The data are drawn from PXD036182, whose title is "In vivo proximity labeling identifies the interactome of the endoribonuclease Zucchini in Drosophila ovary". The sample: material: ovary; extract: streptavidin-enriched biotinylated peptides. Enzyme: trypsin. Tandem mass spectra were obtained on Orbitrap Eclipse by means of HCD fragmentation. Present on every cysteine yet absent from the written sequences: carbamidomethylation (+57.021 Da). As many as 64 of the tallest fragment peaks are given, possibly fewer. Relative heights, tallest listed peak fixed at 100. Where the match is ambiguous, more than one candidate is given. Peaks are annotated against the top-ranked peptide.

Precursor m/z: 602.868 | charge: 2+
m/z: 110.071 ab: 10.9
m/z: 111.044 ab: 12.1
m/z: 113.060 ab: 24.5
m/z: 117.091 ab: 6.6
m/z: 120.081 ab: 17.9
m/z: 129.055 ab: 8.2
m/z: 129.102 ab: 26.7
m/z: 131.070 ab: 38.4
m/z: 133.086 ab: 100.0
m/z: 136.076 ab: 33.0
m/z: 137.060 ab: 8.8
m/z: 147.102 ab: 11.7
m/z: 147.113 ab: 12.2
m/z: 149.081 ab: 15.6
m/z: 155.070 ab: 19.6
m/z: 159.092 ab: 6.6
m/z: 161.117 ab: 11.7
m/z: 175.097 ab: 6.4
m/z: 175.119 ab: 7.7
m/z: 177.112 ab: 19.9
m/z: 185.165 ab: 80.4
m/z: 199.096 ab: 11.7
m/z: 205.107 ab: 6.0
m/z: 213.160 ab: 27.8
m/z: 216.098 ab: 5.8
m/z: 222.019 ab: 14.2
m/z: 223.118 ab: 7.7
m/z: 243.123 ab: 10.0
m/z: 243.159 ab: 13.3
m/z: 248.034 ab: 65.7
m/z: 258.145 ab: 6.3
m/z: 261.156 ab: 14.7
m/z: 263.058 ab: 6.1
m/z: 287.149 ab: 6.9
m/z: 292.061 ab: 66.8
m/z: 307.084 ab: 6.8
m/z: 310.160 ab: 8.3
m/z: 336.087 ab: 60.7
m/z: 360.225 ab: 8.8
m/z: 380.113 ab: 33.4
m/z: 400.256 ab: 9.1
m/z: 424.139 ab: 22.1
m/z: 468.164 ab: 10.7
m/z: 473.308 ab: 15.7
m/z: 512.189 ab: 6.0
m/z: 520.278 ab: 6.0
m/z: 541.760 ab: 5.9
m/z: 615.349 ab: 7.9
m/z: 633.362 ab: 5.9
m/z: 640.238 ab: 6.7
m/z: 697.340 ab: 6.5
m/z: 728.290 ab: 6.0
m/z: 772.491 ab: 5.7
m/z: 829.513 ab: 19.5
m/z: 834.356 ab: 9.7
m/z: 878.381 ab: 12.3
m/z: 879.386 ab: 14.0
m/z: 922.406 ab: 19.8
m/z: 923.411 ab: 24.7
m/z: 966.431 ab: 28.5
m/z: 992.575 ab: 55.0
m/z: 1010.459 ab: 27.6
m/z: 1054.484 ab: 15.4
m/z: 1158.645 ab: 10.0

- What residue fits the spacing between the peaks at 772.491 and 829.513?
  Difference 57.022, in line with glycine (G) (residue mass 57.021).

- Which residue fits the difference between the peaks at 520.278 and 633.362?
  The separation is 113.084, consistent with leucine or isoleucine (L/I) at residue mass 113.084.

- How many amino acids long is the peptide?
  Its length is 11 residues.

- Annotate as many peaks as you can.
  129.102,y(1)-H2O+
136.076,immonium Y
147.113,y(1)+
185.165,a(2)+
213.160,b(2)+
258.145,int(GSL)
261.156,y(2)+
360.225,y(3)+
473.308,y(4)+
520.278,b(5)+
615.349,b(6)-H2O+
633.362,b(6)+
772.491,y(7)+
829.513,y(8)+
992.575,y(9)+

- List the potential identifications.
  VIYGSLVLVNK
Probability correct: 99%

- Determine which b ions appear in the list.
  b2, b5 and b6.

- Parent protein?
  Exportin-2 (Cse1, Q9XZU1), residues 210 to 220.

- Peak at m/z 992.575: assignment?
  The peak at m/z 992.575 is y(9)+: the last 9 residues (YGSLVLVNK), charge 1+.

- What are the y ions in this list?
  y1, y2, y3, y4, y7, y8 and y9.